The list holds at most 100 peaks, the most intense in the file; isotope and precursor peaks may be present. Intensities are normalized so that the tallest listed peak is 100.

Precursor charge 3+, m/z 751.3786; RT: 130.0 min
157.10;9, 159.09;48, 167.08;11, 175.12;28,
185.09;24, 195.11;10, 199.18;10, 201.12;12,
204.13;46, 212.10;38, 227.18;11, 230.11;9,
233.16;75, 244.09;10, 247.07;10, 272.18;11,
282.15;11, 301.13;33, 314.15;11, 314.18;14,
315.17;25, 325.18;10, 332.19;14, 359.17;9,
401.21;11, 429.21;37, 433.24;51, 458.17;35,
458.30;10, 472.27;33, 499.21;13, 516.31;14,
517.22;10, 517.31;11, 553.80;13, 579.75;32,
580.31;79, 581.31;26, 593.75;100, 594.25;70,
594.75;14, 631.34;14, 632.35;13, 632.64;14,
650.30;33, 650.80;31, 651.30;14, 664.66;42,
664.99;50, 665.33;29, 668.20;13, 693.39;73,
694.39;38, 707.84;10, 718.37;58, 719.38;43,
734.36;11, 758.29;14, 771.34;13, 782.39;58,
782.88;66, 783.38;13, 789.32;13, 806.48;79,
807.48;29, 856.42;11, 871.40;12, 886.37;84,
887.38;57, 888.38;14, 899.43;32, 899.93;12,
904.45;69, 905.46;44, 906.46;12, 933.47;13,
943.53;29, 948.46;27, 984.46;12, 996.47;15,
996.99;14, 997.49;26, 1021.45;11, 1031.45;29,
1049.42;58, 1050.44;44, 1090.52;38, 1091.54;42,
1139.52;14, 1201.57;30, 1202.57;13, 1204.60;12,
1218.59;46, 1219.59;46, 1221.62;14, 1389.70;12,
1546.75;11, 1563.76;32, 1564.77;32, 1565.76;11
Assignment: FIPPSFPNMDYHLIFTQGK, probability 99%
Monoisotopic mass: 2251.1136 Da
Mass error: +0.2 ppm
Intensity explained: 40%
Cleavages seen: 12 of 18
Source protein: HM13 (MEDL_18272, A0A8S3RFK2)
Organism: Mytilus edulis
Measured neutral mass: 2251.114 Da
Order not fixed by the main ion series: F1-I2, S5-F6, P7-M9, G18-K19
Identified fragments: 204.13: y2 | 332.19: y3 | 433.24: y4 | 580.31: y5 | 693.39: y6 | 806.48: y7 | 943.53: y8 | 472.27: y8^2+ | 553.80: y9^2+ | 1221.62: y10 | 1563.76: y13 | 782.39: y13^2+ | 899.43: y15^2+ | 996.47: y17^2+ | 664.66: y17^3+ | 314.18: y3-18 | 315.17: y3-17 | 282.15: y5-17^2+ | 1204.60: y10-17 | 1546.75: y13-17 | 233.16: a2 | 359.17: internal-FPN | 429.21: internal-PPSF | 458.17: internal-PNMD | 758.29: internal-PNMDYH | 664.99: y17^3+ isotope | 665.33: y17^3+ 2nd isotope | 694.39: y6 isotope | 782.88: y13^2+ isotope | 783.38: y13^2+ 2nd isotope | 807.48: y7 isotope | 899.93: y15^2+ isotope | 1564.77: y13 isotope | 1565.76: y13 2nd isotope

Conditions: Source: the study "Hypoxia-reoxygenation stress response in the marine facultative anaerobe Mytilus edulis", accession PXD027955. Material from Mytilus edulis was analysed. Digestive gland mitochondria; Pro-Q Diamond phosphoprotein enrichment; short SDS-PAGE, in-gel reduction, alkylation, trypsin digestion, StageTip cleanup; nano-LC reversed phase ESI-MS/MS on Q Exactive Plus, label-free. Experimental condition: material: digestive gland mitochondria; extract: phosphoprotein enrichment; treatment: hypoxia-reoxygenation (10 min anoxia, 15 min reoxygenation). The protease here was trypsin.